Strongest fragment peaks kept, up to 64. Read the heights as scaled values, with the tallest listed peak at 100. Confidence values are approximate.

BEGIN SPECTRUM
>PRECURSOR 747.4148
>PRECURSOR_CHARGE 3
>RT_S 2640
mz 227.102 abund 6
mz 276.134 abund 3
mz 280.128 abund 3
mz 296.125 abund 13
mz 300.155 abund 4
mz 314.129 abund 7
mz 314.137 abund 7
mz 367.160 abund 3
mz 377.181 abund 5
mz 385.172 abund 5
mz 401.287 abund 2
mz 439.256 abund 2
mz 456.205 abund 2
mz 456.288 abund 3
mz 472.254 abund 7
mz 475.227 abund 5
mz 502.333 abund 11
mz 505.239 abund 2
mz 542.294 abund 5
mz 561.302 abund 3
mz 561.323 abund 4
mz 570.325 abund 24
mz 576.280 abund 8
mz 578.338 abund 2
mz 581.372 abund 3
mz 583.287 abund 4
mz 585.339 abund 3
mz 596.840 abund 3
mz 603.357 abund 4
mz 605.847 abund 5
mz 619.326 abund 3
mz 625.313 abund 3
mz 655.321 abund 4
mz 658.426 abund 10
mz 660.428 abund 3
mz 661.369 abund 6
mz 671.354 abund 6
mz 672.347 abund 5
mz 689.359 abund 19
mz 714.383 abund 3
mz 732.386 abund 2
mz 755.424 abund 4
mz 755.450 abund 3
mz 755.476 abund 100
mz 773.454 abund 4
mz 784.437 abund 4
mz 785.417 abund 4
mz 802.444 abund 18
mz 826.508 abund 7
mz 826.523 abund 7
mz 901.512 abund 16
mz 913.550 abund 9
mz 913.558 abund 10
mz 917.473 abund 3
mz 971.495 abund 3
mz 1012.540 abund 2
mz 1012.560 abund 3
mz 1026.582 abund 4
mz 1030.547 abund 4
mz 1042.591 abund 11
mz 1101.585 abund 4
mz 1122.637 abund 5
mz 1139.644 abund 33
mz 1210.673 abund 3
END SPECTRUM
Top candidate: AQFQTLIVEAPESAPGVTLIR (prob. 0.99)
Mods: none
Calculated monoisotopic mass: 2239.2212 Da
Share of listed intensity explained: 78%
Cleavages seen: 14 of 20
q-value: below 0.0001
Species: Caulobacter vibrioides
Order not shown by the fragments: A1-Q4, G16-V17, L19-R21
Identified fragments:
* 227.102 = internal PE
* 276.134 = internal QF
* 296.125 = internal PES-H2O
* 300.155 = internal VEA
* 314.137 = internal PES
* 377.181 = internal FQT
* 385.172 = internal APES
* 401.287 = y3
* 475.227 = b4
* 502.333 = y4
* 505.239 = internal QFQT
* 561.323 = y11-H2O²⁺
* 570.325 = y11²⁺
* 576.280 = b5
* 596.840 = y12-H2O²⁺
* 605.847 = y12²⁺
* 658.426 = y6
* 661.369 = y13-H2O²⁺
* 671.354 = b6-H2O
* 672.347 = b6-NH3
* 689.359 = b6
* 755.476 = y7
* 784.437 = b7-H2O
* 785.417 = b7-NH3
* 802.444 = b7
* 826.508 = y8
* 901.512 = b8
* 913.550 = y9
* 1012.540 = b9-H2O
* 1012.560 = y19-NH3²⁺
* 1030.547 = b9
* 1042.591 = y10
* 1101.585 = b10
* 1122.637 = y11-NH3
* 1139.644 = y11
* 1210.673 = y12

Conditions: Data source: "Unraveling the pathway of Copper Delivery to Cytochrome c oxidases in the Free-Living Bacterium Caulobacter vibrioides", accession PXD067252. Sample: Caulobacter vibrioides NA1000. Recorded for this sample: strain: NA1000; material: whole cells. Digested with trypsin. Mass spectrometer: timsTOF Pro.